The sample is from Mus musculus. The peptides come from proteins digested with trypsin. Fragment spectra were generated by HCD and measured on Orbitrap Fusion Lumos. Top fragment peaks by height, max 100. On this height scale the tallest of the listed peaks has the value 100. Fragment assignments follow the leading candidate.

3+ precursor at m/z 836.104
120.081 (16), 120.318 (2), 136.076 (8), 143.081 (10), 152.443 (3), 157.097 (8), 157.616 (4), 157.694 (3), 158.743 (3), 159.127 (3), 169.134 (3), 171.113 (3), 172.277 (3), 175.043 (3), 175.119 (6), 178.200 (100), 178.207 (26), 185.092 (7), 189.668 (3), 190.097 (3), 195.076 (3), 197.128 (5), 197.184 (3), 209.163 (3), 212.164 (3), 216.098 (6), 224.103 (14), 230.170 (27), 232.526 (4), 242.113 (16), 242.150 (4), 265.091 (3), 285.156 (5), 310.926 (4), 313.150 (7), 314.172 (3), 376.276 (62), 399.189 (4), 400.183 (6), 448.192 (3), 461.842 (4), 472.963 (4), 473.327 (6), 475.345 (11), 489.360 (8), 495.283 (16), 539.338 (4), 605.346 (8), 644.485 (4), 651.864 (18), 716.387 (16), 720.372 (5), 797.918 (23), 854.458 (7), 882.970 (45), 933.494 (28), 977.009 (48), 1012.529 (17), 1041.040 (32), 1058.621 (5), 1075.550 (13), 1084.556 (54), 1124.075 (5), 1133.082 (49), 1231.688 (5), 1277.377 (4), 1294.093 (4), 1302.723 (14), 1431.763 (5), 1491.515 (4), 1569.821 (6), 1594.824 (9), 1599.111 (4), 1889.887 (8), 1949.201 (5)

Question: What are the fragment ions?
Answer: [(136.076, "imm(Y)"), (143.081, "b2"), (157.097, "internal PS-CO"), (169.134, "internal VP-CO"), (171.113, "internal AV"), (185.092, "internal PS"), (197.128, "internal VP"), (216.098, "internal SGA"), (224.103, "internal PSG-H2O"), (230.170, "intact tag"), (242.113, "internal PSG"), (242.150, "b3"), (313.150, "internal PSGA"), (314.172, "internal EAL"), (376.276, "y1"), (400.183, "internal PSGAS"), (495.283, "y6(2+)"), (605.346, "y3"), (651.864, "y9(2+)"), (716.387, "y10(2+)"), (720.372, "y4"), (797.918, "y11(2+)"), (854.458, "y12(2+)"), (882.970, "y13(2+)"), (933.494, "y14(2+)"), (977.009, "y15(2+)"), (1012.529, "y16(2+)"), (1041.040, "y17(2+)"), (1075.550, "b12"), (1084.556, "y18(2+)"), (1124.075, "y19-H2O(2+)"), (1133.082, "y19(2+)"), (1231.688, "y8"), (1302.723, "y9"), (1431.763, "y10"), (1594.824, "y11")]

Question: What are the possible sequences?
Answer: AAVPSGASTGIYEALELRDNDK(+229.16)
P(correct): 99%
Competing matches: nothing close

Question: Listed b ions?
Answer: b2, b3 and b12.